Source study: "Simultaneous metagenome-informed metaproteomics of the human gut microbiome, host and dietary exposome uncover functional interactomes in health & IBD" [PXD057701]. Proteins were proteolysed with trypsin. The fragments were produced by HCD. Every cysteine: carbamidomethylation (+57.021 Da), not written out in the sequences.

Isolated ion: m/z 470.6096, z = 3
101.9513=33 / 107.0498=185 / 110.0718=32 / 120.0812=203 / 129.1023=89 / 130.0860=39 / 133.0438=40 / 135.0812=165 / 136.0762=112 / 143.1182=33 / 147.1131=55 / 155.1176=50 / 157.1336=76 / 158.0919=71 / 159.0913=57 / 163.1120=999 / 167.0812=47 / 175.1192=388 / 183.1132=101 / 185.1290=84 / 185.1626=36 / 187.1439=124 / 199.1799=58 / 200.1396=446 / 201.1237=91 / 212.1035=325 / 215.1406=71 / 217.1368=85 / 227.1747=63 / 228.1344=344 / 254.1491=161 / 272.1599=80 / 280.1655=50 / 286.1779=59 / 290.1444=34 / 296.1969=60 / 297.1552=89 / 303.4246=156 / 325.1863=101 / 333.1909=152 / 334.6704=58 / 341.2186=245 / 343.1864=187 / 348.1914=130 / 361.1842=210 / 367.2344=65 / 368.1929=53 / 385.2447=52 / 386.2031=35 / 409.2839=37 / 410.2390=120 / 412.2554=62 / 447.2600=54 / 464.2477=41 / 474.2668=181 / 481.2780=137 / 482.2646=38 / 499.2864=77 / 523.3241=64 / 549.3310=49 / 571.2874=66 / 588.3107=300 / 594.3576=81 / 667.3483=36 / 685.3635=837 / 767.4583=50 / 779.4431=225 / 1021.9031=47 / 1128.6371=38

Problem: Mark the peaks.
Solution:
157.1336: int IA-CO
158.0919: y1-NH3
175.1192: y1
183.1132: int SL-H2O
185.1290: int IA
199.1799: int LI-CO
200.1396: a2
201.1237: int SL
212.1035: int PN
227.1747: int LI
228.1344: b2
254.1491: int IAS-H2O
272.1599: int IAS
290.1444: y2
325.1863: int IPN
334.6704: y6-NH3^2+
341.2186: b3
343.1864: y6^2+
361.1842: y3
385.2447: int LIAS
412.2554: b4
447.2600: y8-H2O^2+
474.2668: y4
481.2780: b5-H2O
482.2646: b5-NH3
499.2864: b5
571.2874: y5-NH3
588.3107: y5
594.3576: b6-H2O
667.3483: y6-H2O
685.3635: y6

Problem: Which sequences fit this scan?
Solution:
* NLIASLIPNIADR	confident, 99%

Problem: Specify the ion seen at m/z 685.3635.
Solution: m/z 685.3635 is assigned as y6, that is, the last 6 residues (PNIADR), charge 1+.

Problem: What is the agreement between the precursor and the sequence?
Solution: The mass error is +2.2 ppm, as the calculated m/z is 470.6085.

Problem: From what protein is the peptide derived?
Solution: Neutral ceramidase (Asah2, Q9JHE3, Mus musculus), residues 612 to 624.

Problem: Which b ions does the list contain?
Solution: b2, b3, b4 and b5.